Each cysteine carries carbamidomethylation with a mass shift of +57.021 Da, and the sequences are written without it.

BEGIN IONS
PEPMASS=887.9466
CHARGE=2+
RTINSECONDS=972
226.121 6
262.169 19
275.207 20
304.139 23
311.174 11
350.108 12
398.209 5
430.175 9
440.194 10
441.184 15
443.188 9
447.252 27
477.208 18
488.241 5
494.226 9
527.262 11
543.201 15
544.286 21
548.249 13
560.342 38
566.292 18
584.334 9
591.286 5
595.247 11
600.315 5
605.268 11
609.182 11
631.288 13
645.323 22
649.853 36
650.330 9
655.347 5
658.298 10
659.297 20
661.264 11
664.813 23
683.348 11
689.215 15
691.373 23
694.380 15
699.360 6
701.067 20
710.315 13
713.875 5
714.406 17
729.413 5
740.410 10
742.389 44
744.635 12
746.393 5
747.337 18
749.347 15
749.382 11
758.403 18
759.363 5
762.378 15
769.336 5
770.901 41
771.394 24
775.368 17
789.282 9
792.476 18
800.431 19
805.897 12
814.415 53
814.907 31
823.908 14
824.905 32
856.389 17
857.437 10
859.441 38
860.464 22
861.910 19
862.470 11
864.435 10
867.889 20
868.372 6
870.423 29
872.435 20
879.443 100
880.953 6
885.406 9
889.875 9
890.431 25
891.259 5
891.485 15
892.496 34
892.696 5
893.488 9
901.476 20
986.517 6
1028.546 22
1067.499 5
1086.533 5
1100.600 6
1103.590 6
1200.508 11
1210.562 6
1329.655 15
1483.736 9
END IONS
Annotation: 275.207 -> y2, 447.252 -> y4, 560.342 -> y5, 691.373 -> y6, 891.485 -> y8, 1028.546 -> y9, 649.853 -> y12(2+), 713.875 -> y13(2+), 742.389 -> y14(2+), 770.901 -> y15(2+), 814.415 -> y16(2+), 477.208 -> b5, 605.268 -> b6, 747.337 -> b8, 664.813 -> b13(2+), 814.907 -> b16(2+), 762.378 -> y15-NH3(2+), 658.298 -> b7-H2O, 1067.499 -> b11-NH3, 805.897 -> b16-H2O(2+), 879.443 -> p-NH3(2+)
ID: FSGGQQAAHTVMIGDKK, 0.99
PTMs: none | Molecular formula: C76H123N23O24S | Calculated monoisotopic mass: 1773.8832 Da | Precursor error: -2.6 ppm | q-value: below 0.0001 | Precursor neutral mass: 1773.879 Da | Residues the ladder does not order: T10-V11, G14-D15

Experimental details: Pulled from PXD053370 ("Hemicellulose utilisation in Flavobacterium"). Sample source (organism): Flavobacterium sp. F52. The sample: strain: DSM2064 (UW101); material: whole cells; medium: minimal A medium with xyloglucan. Proteolysis was carried out with trypsin. Spectra from Orbitrap Fusion.